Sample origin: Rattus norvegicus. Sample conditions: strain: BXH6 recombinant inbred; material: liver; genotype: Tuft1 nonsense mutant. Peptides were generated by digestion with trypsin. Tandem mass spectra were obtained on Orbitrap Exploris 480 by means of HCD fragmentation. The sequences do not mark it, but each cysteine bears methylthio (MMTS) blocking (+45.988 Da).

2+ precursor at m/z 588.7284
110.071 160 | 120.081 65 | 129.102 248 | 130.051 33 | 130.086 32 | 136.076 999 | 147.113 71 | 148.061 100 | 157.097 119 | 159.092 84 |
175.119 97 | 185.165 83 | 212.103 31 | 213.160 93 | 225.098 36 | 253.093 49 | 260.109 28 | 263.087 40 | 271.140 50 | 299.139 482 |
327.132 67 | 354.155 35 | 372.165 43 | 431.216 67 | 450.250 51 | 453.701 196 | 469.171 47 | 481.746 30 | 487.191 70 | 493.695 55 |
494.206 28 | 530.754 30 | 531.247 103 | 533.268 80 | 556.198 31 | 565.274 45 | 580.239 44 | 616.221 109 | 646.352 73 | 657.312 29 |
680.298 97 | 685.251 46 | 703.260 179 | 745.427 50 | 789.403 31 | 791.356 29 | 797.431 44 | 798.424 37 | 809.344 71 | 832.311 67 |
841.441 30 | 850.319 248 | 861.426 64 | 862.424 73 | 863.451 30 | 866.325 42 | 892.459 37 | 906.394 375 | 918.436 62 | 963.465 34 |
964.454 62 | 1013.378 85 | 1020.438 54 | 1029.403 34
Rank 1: YYFSHDTDE
Confidence: firm
Mods: none
Theoretical neutral mass: 1175.4407 Da
Precursor mass error: +1.3 ppm
Bond coverage: 6 of 8
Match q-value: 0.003
Peak assignments: 148.061: y1; 263.087: y2; 616.221: y5; 703.260: y6; 850.319: y7; 1013.378: y8; 327.132: b2; 1029.403: b8; 130.051: y1-H2O; 685.251: y6-H2O; 832.311: y7-H2O; 299.139: a2; 225.098: internal-SH; 253.093: internal-HD; 354.155: internal-FSH-H2O; 372.165: internal-FSH; 469.171: internal-HDTD; 487.191: internal-FSHD; 110.071: imm(H); 120.081: imm(F); 136.076: imm(Y)